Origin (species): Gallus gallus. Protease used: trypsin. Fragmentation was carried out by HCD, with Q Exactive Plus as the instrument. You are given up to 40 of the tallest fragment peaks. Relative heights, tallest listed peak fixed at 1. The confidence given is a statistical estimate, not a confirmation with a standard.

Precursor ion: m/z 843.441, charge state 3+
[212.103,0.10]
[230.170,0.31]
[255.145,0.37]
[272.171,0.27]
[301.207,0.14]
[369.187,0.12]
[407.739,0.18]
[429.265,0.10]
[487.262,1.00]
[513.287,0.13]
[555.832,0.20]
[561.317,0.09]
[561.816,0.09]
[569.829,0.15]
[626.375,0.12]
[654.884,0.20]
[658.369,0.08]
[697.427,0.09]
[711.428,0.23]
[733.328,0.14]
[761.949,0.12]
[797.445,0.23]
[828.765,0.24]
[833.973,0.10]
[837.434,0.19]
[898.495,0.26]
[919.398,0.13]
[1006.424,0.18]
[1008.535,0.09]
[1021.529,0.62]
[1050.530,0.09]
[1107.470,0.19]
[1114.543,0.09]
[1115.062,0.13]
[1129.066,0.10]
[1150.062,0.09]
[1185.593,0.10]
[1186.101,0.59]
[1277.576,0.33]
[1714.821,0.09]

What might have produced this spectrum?
(+229.16)-AQTQRPNLIGLTSGEMDTNPR
Conf.: 99%

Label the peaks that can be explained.
212.10 int(PN); 230.17 whole tag; 255.15 y2-NH3; 272.17 y2; 301.21 b1; 369.19 y3-NH3; 407.74 b5^2+; 429.27 b2; 487.26 y4; 513.29 b7^2+; 561.32 b8-NH3^2+; 561.82 b8-NH3^2+ iso1; 569.83 b8^2+; 626.38 b9^2+; 654.88 b10^2+; 658.37 b4; 711.43 b11^2+; 733.33 y6; 761.95 b12^2+; 797.45 b5-NH3; 833.97 b14^2+; 837.43 p-H2O^3+; 898.50 b15^2+; 919.40 y8; 1006.42 y9; 1008.54 b7-NH3; 1021.53 b17^2+; 1050.53 y19^2+; 1107.47 y10; 1129.07 b19^2+; 1277.58 y12